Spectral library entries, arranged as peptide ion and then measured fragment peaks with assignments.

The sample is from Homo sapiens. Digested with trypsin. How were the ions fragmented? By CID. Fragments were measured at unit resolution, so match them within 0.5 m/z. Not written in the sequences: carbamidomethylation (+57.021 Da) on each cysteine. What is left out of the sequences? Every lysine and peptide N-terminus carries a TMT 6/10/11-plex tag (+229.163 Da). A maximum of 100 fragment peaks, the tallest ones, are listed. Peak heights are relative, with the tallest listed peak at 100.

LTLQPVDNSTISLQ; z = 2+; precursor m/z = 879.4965
343.26; 8 b1
347.16; 23 y3
376.20; 12
473.25; 15
474.23; 8
489.23; 5
490.24; 6
557.23; 13 b3
576.55; 5
597.35; 5
600.14; 5
618.29; 5
631.76; 9
640.85; 16
649.63; 13
685.38; 100 b4
686.39; 14 b4 iso1
687.18; 5
688.29; 9
691.15; 5
692.26; 5
695.26; 6
697.33; 68
706.37; 18
710.30; 6
732.05; 16
740.99; 49
749.67; 6
750.51; 6
766.28; 8
772.26; 6
777.55; 6
780.22; 5
782.34; 5 b5
788.42; 11
789.30; 5
791.85; 5
796.21; 14
797.54; 89
801.35; 5
804.47; 5
806.36; 7
811.82; 5
813.99; 6
815.31; 11
817.16; 10
822.60; 5
827.10; 8
829.60; 12
830.60; 28
831.22; 21
834.29; 7
835.35; 8
838.62; 7
839.70; 8
843.79; 11
846.19; 10
847.30; 13
849.11; 5
851.27; 15
852.45; 19
853.39; 10
855.50; 5
857.35; 10
858.46; 9
859.45; 5
861.56; 55
864.23; 14
865.74; 13
867.62; 14
870.44; 22 p-H2O²⁺
891.24; 5
901.69; 5
909.55; 5
935.80; 5
962.66; 5
969.65; 5
996.51; 8 b7
1037.56; 5
1049.31; 10
1056.88; 6
1070.52; 5
1072.46; 5
1073.46; 51 y10
1074.75; 9
1110.63; 7 b8
1131.64; 10
1197.44; 6 b9
1201.51; 8 y11
1202.55; 5 y11 iso1
1298.64; 5 b10
1382.66; 6
1411.19; 8
1411.84; 72 b11
1412.74; 26 b11 iso1
1413.52; 5
1415.61; 5 y13
1480.79; 7 b12-H2O
1498.80; 11 b12
1611.92; 6 b13
Assignment confidence: 99%

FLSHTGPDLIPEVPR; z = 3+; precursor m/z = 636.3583
230.08; 2
272.25; 3
299.42; 2
326.15; 2
343.79; 4
357.66; 4
371.11; 14 y3
372.20; 5 y3 iso1
376.28; 13
377.24; 5
385.24; 3
386.10; 3
399.43; 5
408.46; 13 b5²⁺
414.56; 3
415.26; 3
426.30; 3
428.02; 13
436.65; 4
437.44; 8
439.18; 3
468.42; 3
473.06; 3
484.14; 3
485.22; 3
488.17; 2
490.20; 6 b2
496.21; 2
500.29; 8
507.21; 3
518.49; 6
524.31; 2
534.30; 17
543.07; 49 b8²⁺
545.95; 2
562.61; 3
571.33; 3
572.34; 2
573.67; 3
577.06; 14
578.27; 3
579.26; 2
581.97; 3
585.53; 13
586.57; 2
587.68; 8
590.73; 10 b9-H2O²⁺ or b9-NH3²⁺
594.25; 2
597.23; 100 y5
598.24; 51 y5 iso1
599.24; 30
599.94; 29
601.43; 3
614.61; 3
615.68; 5
618.90; 3
619.91; 3
621.45; 4
622.21; 2
623.37; 18
624.79; 13
627.83; 14
630.68; 34
642.14; 10
646.23; 11
647.25; 17 b10-H2O²⁺ or b10-NH3²⁺
656.22; 48 b10²⁺
687.31; 2
692.33; 3 y6-H2O
696.21; 3
697.46; 3
705.24; 2
710.29; 15 y6
711.46; 14
714.24; 16 b4
715.23; 11
716.33; 4
757.99; 4
760.23; 3
766.68; 5
767.69; 2
769.30; 11 b12²⁺
783.11; 2
815.34; 4 b5
816.30; 5
819.05; 3
823.32; 9 y7
824.29; 10
825.23; 3
867.58; 2
872.23; 4
873.30; 4
875.97; 4
877.48; 2
892.35; 3
1035.44; 5 y9
1036.66; 10
1092.40; 4 y10
1093.55; 9
1115.54; 3
Assignment confidence: 99%

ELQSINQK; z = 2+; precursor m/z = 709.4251
230.21; 27
248.23; 4
301.43; 4
329.27; 6
331.23; 12 a1
359.27; 31 b1
376.25; 32 y1
377.18; 8 y1 iso1
443.25; 6
444.27; 7 a2
445.26; 4
470.83; 4
472.28; 24 b2
473.21; 5 b2 iso1
478.28; 4
479.83; 8
487.40; 4
489.36; 4
504.34; 12 y2
516.18; 4
544.20; 8
562.33; 5
572.28; 8 a3
576.17; 4
577.23; 10
578.22; 6
581.11; 6
590.36; 4
594.34; 5
595.51; 6
600.27; 41 b3
601.31; 7
618.31; 41 y3
619.39; 4 y3 iso1
629.39; 4
630.58; 6
631.53; 4
642.88; 8
645.31; 8
647.23; 5
648.40; 6
649.25; 4
652.22; 4
655.18; 4
656.08; 6
659.26; 6
660.34; 6
663.19; 4
664.22; 6
665.22; 7
669.24; 6 b4-H2O
673.72; 7
677.30; 14
678.31; 6
679.38; 7
681.19; 5
682.28; 9
687.30; 42 b4
691.36; 33
692.38; 42
694.26; 6
695.46; 4
697.25; 7
698.16; 8
699.72; 4
700.67; 100 p-H2O²⁺
731.39; 15 y4
770.17; 4
771.17; 4
772.39; 6 a5
782.29; 8 b5-H2O
800.43; 17 b5
801.49; 6
802.70; 5
818.34; 39 y5
819.44; 6 y5 iso1
871.37; 5
914.39; 14 b6
915.65; 4
928.36; 5
929.43; 10 y6-NH3
939.32; 4
946.62; 28 y6
1041.28; 4
1042.38; 19 b7
1043.59; 8
1051.49; 4
1059.52; 28 y7
1060.61; 18 y7 iso1
1188.65; 12
1189.73; 5
1242.61; 5
1243.55; 8
1244.55; 4
1245.61; 4
1259.61; 20
1260.61; 42
1261.64; 36
1262.63; 23
1263.67; 19
Assignment confidence: 99%

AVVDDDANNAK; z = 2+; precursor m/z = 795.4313
230.19; 3
301.24; 2 b1
330.25; 3
358.18; 12 y1-H2O
359.18; 4
376.31; 14 y1
377.33; 5 y1 iso1
400.30; 3 b2
433.19; 1
434.17; 2
490.29; 2
491.27; 5
492.34; 1
499.23; 2
517.22; 2
542.19; 1
561.43; 2
566.19; 2
593.20; 2
594.31; 2
611.30; 17
612.23; 12
613.07; 2
614.25; 6 b4
620.29; 1
637.21; 1
638.27; 4
639.31; 1
675.22; 1
694.24; 4
695.28; 26
696.10; 2
717.46; 2
721.89; 1
728.36; 1
729.28; 5
731.45; 11
737.40; 32
745.62; 2
746.40; 100 y5
752.20; 2
755.36; 10
759.27; 1
762.19; 2
768.36; 3
777.29; 15
778.46; 6
786.26; 7 p-H2O²⁺
786.95; 7
844.25; 6
845.46; 2
861.34; 4 y6
880.27; 12
881.37; 21
882.46; 2
950.52; 1
976.51; 5 y7
1029.35; 1
1073.50; 1
1091.40; 2 y8
1098.24; 2
1099.47; 1
1115.46; 1
1116.55; 6
1133.38; 2
1134.62; 6
1190.52; 2 y9
1213.35; 1
1214.44; 6 b10
1215.50; 1 b10 iso1
1231.43; 2
1232.63; 11
1360.76; 1
1431.72; 1
1432.65; 2
1433.69; 1
1434.77; 2
Assignment confidence: 99%

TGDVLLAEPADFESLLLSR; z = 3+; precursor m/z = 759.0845
262.10; 12 y2
280.89; 3
283.99; 4
314.13; 5
358.31; 5
375.18; 19 y3
376.17; 12
377.12; 3
414.96; 35
431.08; 4
450.18; 22 b7²⁺
450.80; 26
488.27; 20 y4
489.25; 7 y4 iso1
502.98; 4
504.36; 5
514.13; 3
515.03; 21
560.13; 7
595.24; 8
596.00; 5
599.32; 3
601.28; 5 y5
602.31; 12 b4
603.33; 5 b4 iso1
606.07; 3
615.24; 3
615.94; 4
624.62; 100 y11²⁺
629.07; 3
634.14; 4
638.40; 4
640.03; 4
647.20; 3
660.27; 5
676.65; 9
677.49; 7
688.24; 11 y6
689.15; 13 y12²⁺
690.21; 4
697.18; 4
699.15; 3
709.09; 4
710.12; 5
714.53; 3
715.27; 44 b5
716.23; 24 b5 iso1
717.06; 3
723.07; 5
724.72; 11 y13²⁺
728.89; 3
729.73; 4
731.20; 8
732.37; 11
738.12; 6
739.16; 3
741.20; 24
742.51; 27
744.22; 4
745.40; 4
747.36; 12
748.21; 9
750.36; 13
776.34; 3
776.95; 3
777.82; 11
813.62; 3
817.28; 5 y7
818.25; 3 y7 iso1
828.32; 27 b6 or y15-H2O²⁺
829.41; 26
833.06; 3
838.23; 5
842.75; 3
856.68; 4
857.36; 3
873.55; 3
876.82; 3
885.84; 28 b15-H2O²⁺ or b15-NH3²⁺
894.68; 6
899.39; 15 b7
900.39; 12
923.42; 4
951.43; 47 b16²⁺
964.46; 3 y8
965.42; 4
987.48; 3
999.24; 3
1007.76; 18 b17²⁺
1008.36; 18
1028.49; 51 b8
1029.48; 38 b8 iso1
1030.54; 9
1051.46; 12 b18²⁺
1079.40; 5 y9
1080.52; 3 y9 iso1
1230.29; 4
1247.54; 26 y11
1248.88; 60
1377.67; 4
Assignment confidence: 99%

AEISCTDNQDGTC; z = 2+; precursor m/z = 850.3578
280.11; 2 y2
301.22; 2 b1
319.11; 3 y3-H2O
337.13; 5 y3
376.14; 1
402.13; 2
416.07; 2
430.21; 10 b2
434.03; 7 y4-H2O
452.09; 9 y4
453.14; 1 y4 iso1
497.14; 1
515.26; 4 a3
542.51; 2
543.25; 38 b3
544.18; 6 b3 iso1
562.09; 3 y5-H2O
580.06; 5 y5
624.79; 2
630.45; 19 b4
658.23; 1
673.41; 3
676.11; 2 y6-H2O
677.09; 1
682.12; 1
694.15; 9 y6
695.22; 3 y6 iso1
710.66; 2
719.94; 1
721.50; 1
729.59; 2
734.24; 2
738.49; 3
743.54; 2
744.29; 3
745.09; 1
747.41; 3
752.62; 15
760.47; 2
761.35; 22
772.37; 2 b5-H2O
773.78; 1
786.40; 5
787.40; 1
790.39; 23 b5
792.07; 2
795.65; 6
796.61; 1
800.21; 1
806.43; 3
809.18; 8 y7
810.37; 3 y7 iso1
814.46; 2
818.33; 1
819.29; 4
822.24; 2
823.52; 4
824.25; 2
825.32; 1
828.25; 1
832.55; 57
834.16; 1
835.31; 2
841.36; 100 p-H2O²⁺
891.40; 14 b6
892.66; 3
893.32; 2
906.29; 1
910.17; 10 y8
911.27; 1 y8 iso1
946.55; 2
979.15; 2
1006.54; 16 b7
1048.72; 1
1052.24; 1
1070.27; 7 y9
1071.22; 2 y9 iso1
1120.41; 10 b8
1121.43; 3 b8 iso1
1122.22; 1
1129.36; 2
1139.22; 3 y10-H2O
1140.09; 5
1157.29; 21 y10
1158.42; 4 y10 iso1
1230.48; 1
1248.46; 20 b9
1249.66; 6 b9 iso1
1270.44; 2 y11
1345.57; 2
1346.60; 1
1363.62; 13 b10
1364.56; 5 b10 iso1
1420.65; 5 b11
1421.55; 3 b11 iso1
1503.75; 3
1504.74; 4
1505.69; 1
1521.73; 14 b12
1522.81; 7 b12 iso1
Assignment confidence: 99%